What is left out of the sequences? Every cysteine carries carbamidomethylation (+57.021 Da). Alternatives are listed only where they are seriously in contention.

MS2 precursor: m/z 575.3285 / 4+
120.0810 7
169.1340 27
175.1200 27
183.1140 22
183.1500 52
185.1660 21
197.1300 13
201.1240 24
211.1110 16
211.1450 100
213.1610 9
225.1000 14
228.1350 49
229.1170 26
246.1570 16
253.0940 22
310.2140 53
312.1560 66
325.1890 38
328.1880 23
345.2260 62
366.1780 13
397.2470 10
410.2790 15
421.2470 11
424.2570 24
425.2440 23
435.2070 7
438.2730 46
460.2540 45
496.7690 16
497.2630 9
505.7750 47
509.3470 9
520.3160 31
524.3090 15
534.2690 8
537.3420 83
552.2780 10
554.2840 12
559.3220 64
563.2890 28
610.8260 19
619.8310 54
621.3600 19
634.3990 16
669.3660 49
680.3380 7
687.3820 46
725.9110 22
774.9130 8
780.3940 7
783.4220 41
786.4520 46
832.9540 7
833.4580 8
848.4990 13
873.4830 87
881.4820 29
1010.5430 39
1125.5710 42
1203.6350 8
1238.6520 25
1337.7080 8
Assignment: INPLVPVDLVIDHSVQVDVAR
ID confidence: 0.99
Formula: C103H172N28O31 | Theoretical neutral mass: 2297.2743 Da | Error: +4.6 ppm | Share of listed intensity explained: 92% | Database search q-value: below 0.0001 | Neutral mass: 2297.285 Da | Residues the ladder does not order: I1-N2
Ion assignments: 175.1200 [y1], 246.1570 [y2], 345.2260 [y3], 460.2540 [y4], 559.3220 [y5], 687.3820 [y6], 786.4520 [y7], 873.4830 [y8], 1010.5430 [y9], 505.7750 [y9^2], 1125.5710 [y10], 563.2890 [y10^2], 1238.6520 [y11], 619.8310 [y11^2], 669.3660 [y12^2], 725.9110 [y13^2], 783.4220 [y14^2], 832.9540 [y15^2], 881.4820 [y16^2], 228.1350 [b2], 325.1890 [b3], 438.2730 [b4], 537.3420 [b5], 634.3990 [b6], 848.4990 [b8], 496.7690 [y9-18^2], 497.2630 [y9-17^2], 554.2840 [y10-18^2], 610.8260 [y11-18^2], 774.9130 [y14-17^2], 211.1110 [b2-17], 421.2470 [b4-17], 520.3160 [b5-17], 410.2790 [a4], 509.3470 [a5], 169.1340 [internal VP-28], 183.1500 [internal PL-28], 185.1660 [internal LV-28], 197.1300 [internal VP], 211.1450 [internal PL], 213.1610 [internal LV], 225.1000 [internal HS], 253.0940 [internal DH], 310.2140 [internal PLV], 312.1560 [internal PVD], 328.1880 [internal VDL], 366.1780 [internal IDH], 424.2570 [internal NPLV], 425.2440 [internal PVDL], 524.3090 [internal PVDLV], 621.3600 [internal PLVPVD], 833.4580 [y15^2 M+1]

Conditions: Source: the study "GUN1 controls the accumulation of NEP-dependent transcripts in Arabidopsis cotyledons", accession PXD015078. The sample was obtained from Arabidopsis thaliana. Conditions of this sample: strain: Col-0; genotype: wild type; material: seedlings (cotyledons); treatment: none (no lincomycin); time: 6 days after sowing; extract: soluble protein fraction. The enzyme used for digestion was trypsin. Acquired on Q Exactive.